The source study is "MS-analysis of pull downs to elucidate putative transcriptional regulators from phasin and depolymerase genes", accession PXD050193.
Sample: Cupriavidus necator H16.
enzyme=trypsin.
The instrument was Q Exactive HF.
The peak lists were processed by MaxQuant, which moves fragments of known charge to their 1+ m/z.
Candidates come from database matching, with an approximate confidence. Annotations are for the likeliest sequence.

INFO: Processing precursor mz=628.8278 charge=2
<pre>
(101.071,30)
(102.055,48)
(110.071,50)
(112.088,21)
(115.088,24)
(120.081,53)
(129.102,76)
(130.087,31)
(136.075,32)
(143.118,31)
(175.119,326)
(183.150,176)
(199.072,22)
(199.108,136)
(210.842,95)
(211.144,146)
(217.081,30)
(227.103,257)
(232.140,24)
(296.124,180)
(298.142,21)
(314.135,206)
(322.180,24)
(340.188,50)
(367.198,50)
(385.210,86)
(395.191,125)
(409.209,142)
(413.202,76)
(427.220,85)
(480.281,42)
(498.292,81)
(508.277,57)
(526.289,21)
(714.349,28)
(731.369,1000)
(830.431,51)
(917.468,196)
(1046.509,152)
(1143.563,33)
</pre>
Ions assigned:
175.119	y1
731.369	y7
830.431	y8
917.468	y9
1046.509	y10
1143.563	y11
211.144	b2
340.188	b3
427.220	b4
526.289	b5
714.349	y7-NH3
322.180	b3-H2O
409.209	b4-H2O
508.277	b5-H2O
183.150	a2
498.292	a5
199.072	int. ES-H2O
199.108	int. PE-CO
217.081	int. ES
227.103	int. PE
296.124	int. PES-H2O
314.135	int. PES
413.202	int. PESV
102.055	immonium E
112.088	immonium R-NH3
Possible identities:
1. LPESVPGTSVDR	99%
Modified residues: none | Theoretical neutral mass: 1255.6408 Da | Precursor error: +0.2 ppm | Bond coverage: 6 of 11 | From protein: Acetyl-CoA C-acyltransferase (H16_B0759, Q0K368) | Location: 76-87 | Order not shown by the fragments: P6-D11